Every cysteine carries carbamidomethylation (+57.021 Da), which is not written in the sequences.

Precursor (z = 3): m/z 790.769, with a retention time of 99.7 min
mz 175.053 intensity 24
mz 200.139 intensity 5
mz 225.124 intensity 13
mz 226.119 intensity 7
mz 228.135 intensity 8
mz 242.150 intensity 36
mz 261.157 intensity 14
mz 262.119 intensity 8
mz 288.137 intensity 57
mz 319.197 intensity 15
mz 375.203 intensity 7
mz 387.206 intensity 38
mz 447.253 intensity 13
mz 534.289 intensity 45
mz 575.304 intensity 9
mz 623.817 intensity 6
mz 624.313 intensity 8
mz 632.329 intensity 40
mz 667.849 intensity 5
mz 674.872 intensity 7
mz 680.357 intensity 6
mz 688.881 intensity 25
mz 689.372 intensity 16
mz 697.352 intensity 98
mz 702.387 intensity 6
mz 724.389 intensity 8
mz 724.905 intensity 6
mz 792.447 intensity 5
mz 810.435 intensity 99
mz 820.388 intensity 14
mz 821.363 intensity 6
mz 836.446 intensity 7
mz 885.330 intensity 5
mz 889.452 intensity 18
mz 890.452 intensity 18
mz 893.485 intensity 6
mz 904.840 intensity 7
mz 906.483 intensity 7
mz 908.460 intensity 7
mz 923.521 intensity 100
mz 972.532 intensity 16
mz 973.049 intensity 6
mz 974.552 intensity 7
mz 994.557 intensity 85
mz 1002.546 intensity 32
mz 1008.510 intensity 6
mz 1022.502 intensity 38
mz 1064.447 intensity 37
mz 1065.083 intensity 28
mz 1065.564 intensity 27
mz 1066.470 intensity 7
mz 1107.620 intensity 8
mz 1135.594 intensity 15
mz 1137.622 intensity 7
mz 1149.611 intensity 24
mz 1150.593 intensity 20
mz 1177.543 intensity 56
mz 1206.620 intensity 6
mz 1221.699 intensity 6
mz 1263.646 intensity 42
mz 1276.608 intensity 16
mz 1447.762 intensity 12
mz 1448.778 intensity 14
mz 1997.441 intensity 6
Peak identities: 319.197 (y3), 447.253 (y4), 534.289 (y5), 697.352 (y6), 810.435 (y7), 923.521 (y8), 994.557 (y9), 1221.699 (y11), 1065.083 (y19^2), 242.150 (b2), 889.452 (b8), 1002.546 (b9), 1149.611 (b10), 575.304 (b10^2), 1263.646 (b11), 632.329 (b11^2), 1447.762 (b13), 724.389 (b13^2), 200.139 (y2-H2O), 906.483 (y8-NH3), 225.124 (b2-NH3), 623.817 (b11-NH3^2), 680.357 (b12-NH3^2), 228.135 (NL internal), 262.119 (FN internal), 375.203 (LFN internal), 624.313 (b11-NH3^2 M+1), 890.452 (b8 M+1), 1448.778 (b13 M+1)
Possible peptides:
#1 LQADFRSALFNLALLYSQTAK (secure, 99%)
PTMs: none | Formula: C109H172N28O31 | Matched intensity: 60% | Organism: Homo sapiens | Neutral mass: 2369.285 Da | Stretches of unproven order: L1-Q2, A3-A8, T19-K21

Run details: Organism: Homo sapiens. The sample: strain: U2OS; treatment: untreated; time: 0 h; extract: His10-SUMO-2 conjugate purification (denaturing). Proteolytic enzyme: trypsin. The spectra were recorded with HCD fragmentation.